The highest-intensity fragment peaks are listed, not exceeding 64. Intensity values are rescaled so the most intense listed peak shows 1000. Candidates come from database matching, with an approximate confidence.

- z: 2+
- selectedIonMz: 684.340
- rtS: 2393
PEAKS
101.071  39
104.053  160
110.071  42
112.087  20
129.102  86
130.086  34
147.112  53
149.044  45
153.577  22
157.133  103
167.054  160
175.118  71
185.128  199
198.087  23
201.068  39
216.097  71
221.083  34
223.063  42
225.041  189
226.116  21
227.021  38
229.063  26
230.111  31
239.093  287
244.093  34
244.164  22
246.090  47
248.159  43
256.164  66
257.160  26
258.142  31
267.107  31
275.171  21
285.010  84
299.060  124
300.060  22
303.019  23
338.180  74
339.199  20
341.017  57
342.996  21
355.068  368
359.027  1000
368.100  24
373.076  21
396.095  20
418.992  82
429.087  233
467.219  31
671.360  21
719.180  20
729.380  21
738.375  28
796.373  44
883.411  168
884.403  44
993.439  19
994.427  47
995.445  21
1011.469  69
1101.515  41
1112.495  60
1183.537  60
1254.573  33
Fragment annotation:
ion	m/z
y1 +R	175.118
y2 +Y	338.180
y3 +E	467.219
y6 +LSE	796.373
y7 +S	883.411
y8 +Q	1011.469
y10 +AT	1183.537
y11 +A	1254.573
b2 +IA	185.128
b3 +A	256.164
y8-NH3	994.427
b4-H2O	339.199
a2	157.133
Imm-Q	101.071
Imm-R-NH3	112.087
Rank 1: IAATQSLSEEYR
Assignment confidence: 0.99
Mods: none
Elemental formula: C58H94N16O22
Theoretical neutral mass: 1366.6729 Da
Share of listed intensity explained: 21%
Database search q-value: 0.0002
Protein match: ANTAR domain-containing protein (NITMOv2_1249, A0A0K2GAP7)
Position in protein: 241-252
Neutral mass: 1366.665 Da

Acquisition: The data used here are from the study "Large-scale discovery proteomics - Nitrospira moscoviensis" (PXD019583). The material is from Nitrospira moscoviensis. Sample conditions: run type: fraction series; strain: M-1; genome: NZ_CP011801.1; material: cells; medium: NOB mineral salts medium with nitrite; setting: membrane bioreactor, steady state; extract: soluble protein fraction, high pH reversed-phase fractionated; fraction: high pH fraction 2. Digestion of the proteins employed trypsin. The mass spectrometer was Q Exactive.